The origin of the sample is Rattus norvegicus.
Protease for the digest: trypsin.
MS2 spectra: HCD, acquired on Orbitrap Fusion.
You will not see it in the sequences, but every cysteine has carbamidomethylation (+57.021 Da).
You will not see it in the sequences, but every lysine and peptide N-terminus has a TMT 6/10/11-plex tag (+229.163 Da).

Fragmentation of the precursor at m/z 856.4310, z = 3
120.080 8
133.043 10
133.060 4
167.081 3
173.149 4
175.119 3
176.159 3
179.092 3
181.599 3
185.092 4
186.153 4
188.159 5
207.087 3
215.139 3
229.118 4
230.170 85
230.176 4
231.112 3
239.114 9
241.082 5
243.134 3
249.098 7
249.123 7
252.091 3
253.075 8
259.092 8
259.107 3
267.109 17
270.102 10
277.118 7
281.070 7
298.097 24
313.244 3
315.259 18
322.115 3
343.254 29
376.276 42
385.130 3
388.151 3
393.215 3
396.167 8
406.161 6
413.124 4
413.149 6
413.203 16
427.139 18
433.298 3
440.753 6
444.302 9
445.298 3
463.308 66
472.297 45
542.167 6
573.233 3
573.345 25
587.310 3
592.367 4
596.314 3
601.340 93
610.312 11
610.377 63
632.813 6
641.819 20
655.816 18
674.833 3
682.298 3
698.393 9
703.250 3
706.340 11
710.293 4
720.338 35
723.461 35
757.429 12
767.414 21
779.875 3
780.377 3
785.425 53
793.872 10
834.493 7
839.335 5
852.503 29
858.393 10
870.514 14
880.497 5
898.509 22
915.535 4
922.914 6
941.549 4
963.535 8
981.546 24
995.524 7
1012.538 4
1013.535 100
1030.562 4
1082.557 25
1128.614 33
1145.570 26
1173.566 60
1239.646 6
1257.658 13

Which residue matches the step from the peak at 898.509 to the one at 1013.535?
A gap of 115.026 fits aspartate (D), residue mass 115.027.

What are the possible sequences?
IEEPSIDCHEFEELFSK, firm

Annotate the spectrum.
376.276: y1 | 463.308: y2 | 610.377: y3 | 723.461: y4 | 852.503: y5 | 981.546: y6 | 1128.614: y7 | 1257.658: y8 | 343.254: b1 | 472.297: b2 | 601.340: b3 | 698.393: b4 | 785.425: b5 | 898.509: b6 | 1013.535: b7 | 1173.566: b8 | 655.816: b9^2 | 720.338: b10^2 | 793.872: b11^2 | 858.393: b12^2 | 922.914: b13^2 | 445.298: y2-H2O | 592.367: y3-H2O | 834.493: y5-H2O | 963.535: y6-H2O | 1239.646: y8-H2O | 767.414: b5-H2O | 880.497: b6-H2O | 995.524: b7-H2O | 315.259: a1 | 444.302: a2 | 573.345: a3 | 757.429: a5 | 870.514: a6 | 1145.570: a8 | 167.081: internal PS-H2O | 185.092: internal PS | 215.139: internal EL-CO | 229.118: internal ID | 239.114: internal HE-CO | 241.082: internal EE-H2O | 243.134: internal EL | 249.098: internal HE-H2O | 249.123: internal EF-CO | 259.092: internal EE | 259.107: internal EF-H2O | 267.109: internal HE | 270.102: internal CH-CO | 277.118: internal EF | 298.097: internal CH | 388.151: internal EFE-H2O | 406.161: internal EFE | 413.124: internal DCH | 413.203: internal PSID | 427.139: internal CHE | 542.167: internal DCHE | 573.233: internal PSIDC | 710.293: internal PSIDCH | 120.080: imm. F | 133.043: imm. C(cam) | 230.170: cleaved tag

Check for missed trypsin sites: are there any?
No, none.

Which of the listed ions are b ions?
b1, b2, b3, b4, b5, b6, b7, b8, b9, b10, b11, b12 and b13.